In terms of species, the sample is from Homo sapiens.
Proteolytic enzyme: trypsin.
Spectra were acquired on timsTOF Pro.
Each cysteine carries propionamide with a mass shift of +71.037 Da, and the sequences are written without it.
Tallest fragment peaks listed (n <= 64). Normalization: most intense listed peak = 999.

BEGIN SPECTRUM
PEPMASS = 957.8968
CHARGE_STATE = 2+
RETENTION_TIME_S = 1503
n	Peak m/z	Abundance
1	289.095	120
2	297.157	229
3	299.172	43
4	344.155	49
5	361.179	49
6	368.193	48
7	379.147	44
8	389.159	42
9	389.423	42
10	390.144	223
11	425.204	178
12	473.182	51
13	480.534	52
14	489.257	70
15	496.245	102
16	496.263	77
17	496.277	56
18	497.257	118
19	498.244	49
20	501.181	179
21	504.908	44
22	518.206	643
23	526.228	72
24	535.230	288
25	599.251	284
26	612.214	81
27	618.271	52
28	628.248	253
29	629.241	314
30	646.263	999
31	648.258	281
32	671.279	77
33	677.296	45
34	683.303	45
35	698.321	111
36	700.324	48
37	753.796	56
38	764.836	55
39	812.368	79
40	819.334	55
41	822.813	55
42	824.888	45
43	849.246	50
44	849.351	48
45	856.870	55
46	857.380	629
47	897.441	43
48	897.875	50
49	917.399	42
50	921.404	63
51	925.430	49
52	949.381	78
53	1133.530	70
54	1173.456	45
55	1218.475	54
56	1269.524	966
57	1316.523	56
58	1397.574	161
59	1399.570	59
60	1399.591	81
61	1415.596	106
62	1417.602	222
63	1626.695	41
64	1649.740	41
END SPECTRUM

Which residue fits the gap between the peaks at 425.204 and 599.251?
Observed difference: 174.047. Matching residue: cysteine (C) with propionamide. Residue mass: 174.046.

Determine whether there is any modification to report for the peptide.
Negative.

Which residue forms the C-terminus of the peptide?
Lysine (K).

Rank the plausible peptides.
CNTQQPGCENVCYDK, probability 99%

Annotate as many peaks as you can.
425.204 -> y3 +YDK, 599.251 -> y4 +C, 698.321 -> y5 +V, 812.368 -> y6 +N, 1269.524 -> y10, 1397.574 -> y11 +Q, 1626.695 -> y13 +TQ, 289.095 -> b2 +CN, 390.144 -> b3 +T, 518.206 -> b4 +Q, 646.263 -> b5 +Q, 1316.523 -> b11, 501.181 -> b4-NH3, 628.248 -> b5-H2O, 629.241 -> b5-NH3, 618.271 -> a5, 949.381 -> precursor-NH3^2, 344.155 -> int. NTQ, 671.279 -> int. PGCENV

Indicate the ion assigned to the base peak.
Ion b5 is the peak at m/z 646.263: the first 5 residues (CNTQQ), charge 1+.

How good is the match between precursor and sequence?
theoretical_mz=957.8926; error=+4.4 ppm.

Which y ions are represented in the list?
y3, y4, y5, y6, y10, y11 and y13.